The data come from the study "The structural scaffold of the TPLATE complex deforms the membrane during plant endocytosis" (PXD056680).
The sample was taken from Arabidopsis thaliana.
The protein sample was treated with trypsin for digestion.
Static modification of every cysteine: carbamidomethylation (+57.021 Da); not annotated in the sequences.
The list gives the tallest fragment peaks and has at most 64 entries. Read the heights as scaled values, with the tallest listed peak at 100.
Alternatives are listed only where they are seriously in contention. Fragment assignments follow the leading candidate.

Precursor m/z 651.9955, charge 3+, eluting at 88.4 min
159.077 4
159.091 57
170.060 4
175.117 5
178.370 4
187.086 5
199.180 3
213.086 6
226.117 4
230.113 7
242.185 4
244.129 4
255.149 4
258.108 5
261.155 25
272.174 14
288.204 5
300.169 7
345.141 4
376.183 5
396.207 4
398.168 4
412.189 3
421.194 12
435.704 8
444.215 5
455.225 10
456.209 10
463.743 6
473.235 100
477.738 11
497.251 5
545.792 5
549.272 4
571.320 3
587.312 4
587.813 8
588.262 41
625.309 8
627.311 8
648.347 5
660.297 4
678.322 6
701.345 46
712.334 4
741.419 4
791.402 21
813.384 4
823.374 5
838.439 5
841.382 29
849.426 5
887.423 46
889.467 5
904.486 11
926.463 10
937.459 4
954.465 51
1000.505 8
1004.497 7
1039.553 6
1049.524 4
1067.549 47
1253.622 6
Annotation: y2 = 261.155; y3 = 376.183; y4 = 473.235; y5 = 588.262; y6 = 701.345; y7 = 887.423; y7++ = 444.215; y8 = 1000.505; b4 = 497.251; b5 = 625.309; b6 = 712.334; b7 = 841.382; b7++ = 421.194; b8 = 954.465; b8++ = 477.738; b9 = 1067.549; b10 = 1253.622; b10++ = 627.311; y2-NH3 = 244.129; y4-H2O = 455.225; y4-NH3 = 456.209; y7-NH3++ = 435.704; b7-H2O = 823.374; b7-H2O++ = 412.189; a7 = 813.384; a9 = 1039.553; DP internal = 213.086; LW-CO internal = 272.174; LW internal = 300.169; QSE internal = 345.141; PVHQSE internal = 678.322; W immonium = 159.091
ID: YPVHQSELLWIDPDNK
Conf.: firm
PTMs: none | Chemical formula: C90H132N22O27 | Precursor error: +0.7 ppm | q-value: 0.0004 | Residues the ladder does not order: Y1-H4, N15-K16